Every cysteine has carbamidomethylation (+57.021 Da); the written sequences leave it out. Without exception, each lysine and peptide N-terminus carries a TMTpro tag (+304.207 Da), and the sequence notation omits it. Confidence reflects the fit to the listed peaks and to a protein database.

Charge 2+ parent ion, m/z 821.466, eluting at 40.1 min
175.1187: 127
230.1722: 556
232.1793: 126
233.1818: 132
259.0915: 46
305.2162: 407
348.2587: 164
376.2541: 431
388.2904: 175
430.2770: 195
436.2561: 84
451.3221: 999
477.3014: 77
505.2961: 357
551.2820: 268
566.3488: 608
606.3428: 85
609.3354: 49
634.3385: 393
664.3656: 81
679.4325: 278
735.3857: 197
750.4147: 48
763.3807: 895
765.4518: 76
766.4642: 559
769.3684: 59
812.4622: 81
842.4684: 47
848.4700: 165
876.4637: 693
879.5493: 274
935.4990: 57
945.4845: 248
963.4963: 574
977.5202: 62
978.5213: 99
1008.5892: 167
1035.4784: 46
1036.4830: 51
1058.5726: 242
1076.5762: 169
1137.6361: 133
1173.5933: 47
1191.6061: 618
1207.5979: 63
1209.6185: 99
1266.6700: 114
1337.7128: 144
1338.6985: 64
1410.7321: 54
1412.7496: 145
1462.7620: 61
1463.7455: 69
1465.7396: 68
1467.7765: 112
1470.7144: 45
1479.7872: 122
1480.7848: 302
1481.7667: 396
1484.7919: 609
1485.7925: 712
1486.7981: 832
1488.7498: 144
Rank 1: AEEELSIDK
Confidence in the match: high
Share of listed intensity explained: 59%; Bonds covered: 8 of 8; Protein match: Eukaryotic translation initiation factor 4 gamma 3 (EIF4G3, O43432); Protein positions: 531-539; Organism: Homo sapiens; Precursor neutral mass: 1640.917 Da; Order taken from the database: none
Annotation: 451.3221 is y1+, 566.3488 is y2+, 679.4325 is y3+, 766.4642 is y4+, 879.5493 is y5+, 1008.5892 is y6+, 1137.6361 is y7+, 1266.6700 is y8+, 376.2541 is b1+, 505.2961 is b2+, 634.3385 is b3+, 763.3807 is b4+, 876.4637 is b5+, 963.4963 is b6+, 1076.5762 is b7+, 1191.6061 is b8+, 945.4845 is b6-H2O+, 1058.5726 is b7-H2O+, 1173.5933 is b8-H2O+, 348.2587 is a1+, 477.3014 is a2+, 606.3428 is a3+, 735.3857 is a4+, 848.4700 is a5+, 935.4990 is a6+, 812.4622 is p-H2O++, 259.0915 is int EE, 305.2162 is cleaved tag

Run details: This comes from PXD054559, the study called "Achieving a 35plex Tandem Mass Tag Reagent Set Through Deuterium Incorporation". Source species: Homo sapiens. The proteins had been digested by trypsin. Fragment ions were generated by HCD.